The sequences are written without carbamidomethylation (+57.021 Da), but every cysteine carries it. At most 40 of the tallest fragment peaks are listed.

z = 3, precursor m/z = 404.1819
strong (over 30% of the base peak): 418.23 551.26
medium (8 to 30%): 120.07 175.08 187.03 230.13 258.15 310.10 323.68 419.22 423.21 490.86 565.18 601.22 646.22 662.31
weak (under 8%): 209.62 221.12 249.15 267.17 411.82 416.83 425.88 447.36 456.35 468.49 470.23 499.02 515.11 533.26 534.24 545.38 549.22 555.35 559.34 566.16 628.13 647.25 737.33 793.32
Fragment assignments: 175.08 y1, 418.23 y4, 209.62 y4²⁺, 565.18 y5, 490.86 y8²⁺, 555.35 y9²⁺, 499.02 b4, 646.22 b5, 323.68 b5²⁺, 793.32 b6, 425.88 b7²⁺, 120.07 imm F, 419.22 y4 iso1, 566.16 y5 iso1, 647.25 b5 iso1
Best candidate: TEHMFFGADR
How sure: almost certain
Modified residues: none
Theoretical neutral mass: 1209.5237 Da
Mass error: +0.1 ppm
Neutral mass: 1209.524 Da
Order taken from the database: H3-M4, A8-D9

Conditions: Experimental condition: organism: Bdellovibrio bacteriovorus; material: cells; extract: sucrose gradient top fraction (soluble cytosolic proteins); method: LTQ Orbitrap Velos, CID, 120 min stepped gradient. The protease used was trypsin. Ion dissociation was performed by CID. Fragment tolerance: 0.5 m/z.